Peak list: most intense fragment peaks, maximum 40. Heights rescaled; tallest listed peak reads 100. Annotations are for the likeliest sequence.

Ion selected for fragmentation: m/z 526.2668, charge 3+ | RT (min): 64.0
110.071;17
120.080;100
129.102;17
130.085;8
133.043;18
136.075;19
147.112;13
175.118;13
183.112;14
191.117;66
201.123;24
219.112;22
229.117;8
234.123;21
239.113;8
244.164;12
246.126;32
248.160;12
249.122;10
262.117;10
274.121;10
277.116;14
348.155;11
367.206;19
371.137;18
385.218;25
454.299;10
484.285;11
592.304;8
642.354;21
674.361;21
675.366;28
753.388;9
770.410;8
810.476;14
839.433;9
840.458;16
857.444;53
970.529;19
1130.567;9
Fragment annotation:
120.080	imm. F
191.117	a2
857.444	y8
246.126	internal C(cam)I-CO
385.218	y3
201.123	internal IS
219.112	b2
642.354	y6
367.206	y3-H2O
970.529	y9
133.043	imm. C(cam)
110.071	imm. H
129.102	y1-H2O
183.112	internal IS-H2O
277.116	internal FE
147.112	y1
248.160	y2
348.155	b3
484.285	y4
249.122	internal FE-CO
274.121	internal C(cam)I
1130.567	y10
839.433	y8-H2O
130.085	y1-NH3
239.113	internal HT
770.410	y7
229.117	internal EV
Leading candidate: AFEVC(cam)ISQSAVHTK
Confidence: 99%
Modifications: carbamidomethylation on C5; Molecular formula: C68H109N19O22S; Monoisotopic mass: 1575.7715 Da; Explained intensity: 74%; Protein match: MFN2 (MEDL_27245, A0A8S3RX23); Protein positions: 345-358; Observed mass: 1575.779 Da; Order not shown by the fragments: A1-F2, S9-A10

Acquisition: The sample is from Mytilus edulis. Recorded for this sample: material: digestive gland mitochondria; extract: phosphoprotein enrichment; treatment: hypoxia-reoxygenation (10 min anoxia, 15 min reoxygenation). Cleavage enzyme: trypsin. The peptides were measured on Q Exactive.